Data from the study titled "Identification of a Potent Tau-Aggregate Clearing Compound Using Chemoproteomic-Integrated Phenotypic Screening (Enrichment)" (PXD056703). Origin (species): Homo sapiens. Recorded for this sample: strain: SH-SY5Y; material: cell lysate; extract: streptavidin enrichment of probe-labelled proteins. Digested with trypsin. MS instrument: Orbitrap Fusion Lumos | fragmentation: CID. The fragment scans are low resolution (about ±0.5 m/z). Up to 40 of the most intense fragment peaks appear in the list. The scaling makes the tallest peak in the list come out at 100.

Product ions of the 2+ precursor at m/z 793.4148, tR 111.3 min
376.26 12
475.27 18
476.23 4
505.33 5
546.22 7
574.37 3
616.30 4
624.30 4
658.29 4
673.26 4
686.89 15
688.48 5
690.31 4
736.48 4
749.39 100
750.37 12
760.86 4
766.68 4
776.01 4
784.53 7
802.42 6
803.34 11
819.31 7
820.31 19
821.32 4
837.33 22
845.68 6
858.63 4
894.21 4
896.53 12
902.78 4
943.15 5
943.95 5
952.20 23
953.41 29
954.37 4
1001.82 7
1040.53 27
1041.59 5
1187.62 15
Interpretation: NVGQFSGFPFEK[TMT6plex] (confident)
Monoisotopic mass: 1584.8139 Da | Share of listed intensity explained: 73% | Bond coverage: 10 of 11 | From protein: Protein DEK (DEK, P35659) | Position in protein: 126-137 | Protein's organism: Homo sapiens | Stretches of unproven order: P9-F10
Fragment matches:
y1: 376.26
y2: 505.33
y4: 749.39
y5: 896.53
y6: 953.41
y7: 1040.53
y8: 1187.62
y9²⁺: 658.29
y10²⁺: 686.89
y11²⁺: 736.48
b5: 546.22
b7: 690.31
b8: 837.33
b6-NH3: 616.30
b7-NH3: 673.26
b8-H2O: 819.31
b8-NH3: 820.31
precursor-H2O²⁺: 784.53
y4 isotope: 750.37
b8-NH3 isotope: 821.32
y6 isotope: 954.37
y7 isotope: 1041.59